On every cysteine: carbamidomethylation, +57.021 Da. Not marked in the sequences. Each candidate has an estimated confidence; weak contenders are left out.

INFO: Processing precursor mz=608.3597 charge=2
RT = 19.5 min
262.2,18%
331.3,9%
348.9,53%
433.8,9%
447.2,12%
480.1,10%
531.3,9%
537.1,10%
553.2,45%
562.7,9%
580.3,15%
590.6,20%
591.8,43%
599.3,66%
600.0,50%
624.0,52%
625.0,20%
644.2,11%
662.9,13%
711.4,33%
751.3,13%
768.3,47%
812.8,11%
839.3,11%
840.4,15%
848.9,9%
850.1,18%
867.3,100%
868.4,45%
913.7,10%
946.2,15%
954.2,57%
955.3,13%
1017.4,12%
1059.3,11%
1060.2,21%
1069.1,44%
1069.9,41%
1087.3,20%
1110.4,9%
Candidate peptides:
1) RLAVIASGVSDK | 0.99
Modifications: none; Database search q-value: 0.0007; Neutral mass: 1214.705 Da
Ions assigned: 348.9 y3, 553.2 b5, 591.8 y6, 599.3 precursor-H2O 2+, 600.0 precursor-NH3 2+, 624.0 b6, 625.0 b6 isotope, 662.9 y7, 711.4 b7, 751.3 b8-NH3, 768.3 b8, 839.3 a9, 850.1 b9-NH3, 867.3 b9, 868.4 b9 isotope, 946.2 y10, 954.2 b10, 955.3 b10 isotope, 1059.3 y11, 1069.1 b11

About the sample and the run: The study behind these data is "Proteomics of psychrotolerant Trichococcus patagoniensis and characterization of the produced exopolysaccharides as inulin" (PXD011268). This one is from Trichococcus patagoniensis. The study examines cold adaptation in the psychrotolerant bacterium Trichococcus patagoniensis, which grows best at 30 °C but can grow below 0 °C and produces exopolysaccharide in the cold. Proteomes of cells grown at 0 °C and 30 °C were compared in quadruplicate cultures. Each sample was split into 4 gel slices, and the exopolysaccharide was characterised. Experimental condition: strain: DSM 18806T; material: cells; treatment: growth at 0 °C; extract: French press lysate, in-gel tryptic digest; fraction: gel slice b. Peptides were produced with trypsin as the protease. The spectra come from LTQ Orbitrap, and fragmentation was by CID. Expect fragment mass errors of up to 0.5 m/z.